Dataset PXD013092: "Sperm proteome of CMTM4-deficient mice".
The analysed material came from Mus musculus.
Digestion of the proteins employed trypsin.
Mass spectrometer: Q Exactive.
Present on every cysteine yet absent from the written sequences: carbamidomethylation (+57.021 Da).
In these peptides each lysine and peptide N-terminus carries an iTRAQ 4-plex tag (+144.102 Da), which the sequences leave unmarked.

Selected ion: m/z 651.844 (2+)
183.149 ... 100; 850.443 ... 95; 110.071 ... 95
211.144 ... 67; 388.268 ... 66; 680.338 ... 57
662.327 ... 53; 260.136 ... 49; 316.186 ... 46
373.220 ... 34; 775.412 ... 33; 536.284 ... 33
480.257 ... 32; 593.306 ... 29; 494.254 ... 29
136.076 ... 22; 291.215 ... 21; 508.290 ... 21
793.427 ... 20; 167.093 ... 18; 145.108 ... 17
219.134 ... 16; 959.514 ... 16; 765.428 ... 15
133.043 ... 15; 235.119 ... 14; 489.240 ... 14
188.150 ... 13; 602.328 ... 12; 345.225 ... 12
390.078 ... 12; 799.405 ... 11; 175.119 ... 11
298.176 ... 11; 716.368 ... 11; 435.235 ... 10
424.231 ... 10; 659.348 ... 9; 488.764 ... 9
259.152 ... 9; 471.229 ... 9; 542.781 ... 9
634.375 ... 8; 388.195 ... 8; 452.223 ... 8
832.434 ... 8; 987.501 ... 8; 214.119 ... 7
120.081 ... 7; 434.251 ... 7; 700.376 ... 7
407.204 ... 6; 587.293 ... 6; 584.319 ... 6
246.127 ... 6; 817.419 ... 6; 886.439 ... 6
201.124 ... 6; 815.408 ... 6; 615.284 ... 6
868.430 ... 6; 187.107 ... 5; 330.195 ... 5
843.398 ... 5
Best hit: DLYGSLGHPLS
Match confidence: 0.99
Modified residues: only the fixed ones
Molecular formula: C56[13C]3H91N14[15N]O18
Calculated mass: 1301.6738 Da
Matched intensity: 68%
Backbone bonds with an ion: 9 of 10
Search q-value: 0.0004
Protein: Deaminated glutathione amidase (Nit1, Q8VDK1)
Protein positions: 313-323
Peak labels: H immonium = 110.071, Y immonium = 136.076, cleaved tag = 145.108, PL-CO internal = 183.149, y2-H2O = 201.124, PL internal = 211.144, y2 = 219.134, HP internal = 235.119, b1 = 260.136, y3-H2O = 298.176, y3 = 316.186, a2 = 345.225, b2 = 373.220, y4-H2O = 435.235, b8^2 = 494.254, a3 = 508.290, b3 = 536.284, b9^2 = 542.781, b4 = 593.306, b5-H2O = 662.327, b5 = 680.338, a6 = 765.428, b6-H2O = 775.412, b6 = 793.427, b7-H2O = 832.434, b7 = 850.443, b8 = 987.501